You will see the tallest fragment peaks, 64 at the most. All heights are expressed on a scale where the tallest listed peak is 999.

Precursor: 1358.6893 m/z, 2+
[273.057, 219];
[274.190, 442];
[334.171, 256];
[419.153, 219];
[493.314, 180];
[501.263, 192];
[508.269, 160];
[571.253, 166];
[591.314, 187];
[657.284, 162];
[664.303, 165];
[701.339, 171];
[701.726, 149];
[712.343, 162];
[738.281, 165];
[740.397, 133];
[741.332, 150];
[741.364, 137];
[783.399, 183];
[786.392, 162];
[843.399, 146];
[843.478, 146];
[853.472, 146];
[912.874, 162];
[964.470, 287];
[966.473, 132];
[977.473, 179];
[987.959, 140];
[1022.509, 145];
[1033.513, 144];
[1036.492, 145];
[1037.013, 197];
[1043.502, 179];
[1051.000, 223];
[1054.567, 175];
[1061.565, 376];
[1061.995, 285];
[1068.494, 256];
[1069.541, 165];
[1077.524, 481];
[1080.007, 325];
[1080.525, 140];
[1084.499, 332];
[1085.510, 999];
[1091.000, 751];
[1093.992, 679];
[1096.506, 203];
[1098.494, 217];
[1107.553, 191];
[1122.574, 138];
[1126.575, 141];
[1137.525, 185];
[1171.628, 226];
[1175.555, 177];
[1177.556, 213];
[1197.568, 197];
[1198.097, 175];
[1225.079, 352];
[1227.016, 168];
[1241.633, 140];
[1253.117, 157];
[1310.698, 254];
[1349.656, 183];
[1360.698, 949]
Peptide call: IVLQGNDIESAVAETDPQTQYGIVR 0.90
Calculated monoisotopic mass: 2715.3715 Da | Explained intensity: 12% | Protein: Protein translocase subunit SecD (secD, A3DDV9) | Protein positions: 151-175 | Organism: Acetivibrio thermocellus | Precursor neutral mass: 2715.364 Da | Order not shown by the fragments: I1-D7, E9-S10, A11-A13, E14-D16, P17-I23, V24-R25
Annotated peaks:
[273.057, 219] "?";
[274.190, 442] "y2";
[334.171, 256] "?";
[419.153, 219] "?";
[493.314, 180] "b5-H2O";
[501.263, 192] "?";
[508.269, 160] "?";
[571.253, 166] "?";
[591.314, 187] "?";
[657.284, 162] "?";
[664.303, 165] "?";
[701.339, 171] "?";
[701.726, 149] "?";
[712.343, 162] "?";
[738.281, 165] "?";
[740.397, 133] "b7";
[741.332, 150] "?";
[741.364, 137] "?";
[783.399, 183] "?";
[786.392, 162] "?";
[843.399, 146] "?";
[843.478, 146] "?";
[853.472, 146] "b8";
[912.874, 162] "?";
[964.470, 287] "?";
[966.473, 132] "?";
[977.473, 179] "?";
[987.959, 140] "?";
[1022.509, 145] "?";
[1033.513, 144] "?";
[1036.492, 145] "?";
[1037.013, 197] "?";
[1043.502, 179] "?";
[1051.000, 223] "?";
[1054.567, 175] "?";
[1061.565, 376] "y9";
[1061.995, 285] "?";
[1068.494, 256] "?";
[1069.541, 165] "b10";
[1077.524, 481] "?";
[1080.007, 325] "?";
[1080.525, 140] "?";
[1084.499, 332] "?";
[1085.510, 999] "?";
[1091.000, 751] "?";
[1093.992, 679] "?";
[1096.506, 203] "?";
[1098.494, 217] "?";
[1107.553, 191] "?";
[1122.574, 138] "b11-H2O";
[1126.575, 141] "?";
[1137.525, 185] "?";
[1171.628, 226] "?";
[1175.555, 177] "?";
[1177.556, 213] "?";
[1197.568, 197] "?";
[1198.097, 175] "?";
[1225.079, 352] "?";
[1227.016, 168] "?";
[1241.633, 140] "?";
[1253.117, 157] "?";
[1310.698, 254] "b13";
[1349.656, 183] "?";
[1360.698, 949] "?"

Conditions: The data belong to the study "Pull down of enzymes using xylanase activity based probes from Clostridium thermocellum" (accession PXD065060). Sample from Acetivibrio thermocellus DSM 2360. Activity-based probe pull-down of xylanases from Clostridium thermocellum secretome grown on cellobiose. Secretomes were reacted with biotinylated probes 1-6-Bio or DMSO control, enriched on streptavidin beads and analysed by quantitative proteomics. Experimental condition: strain: DSM 2360; material: secretome; medium: MTC medium with cellobiose. The protein sample was treated with trypsin for digestion. For these measurements the instrument was timsTOF HT.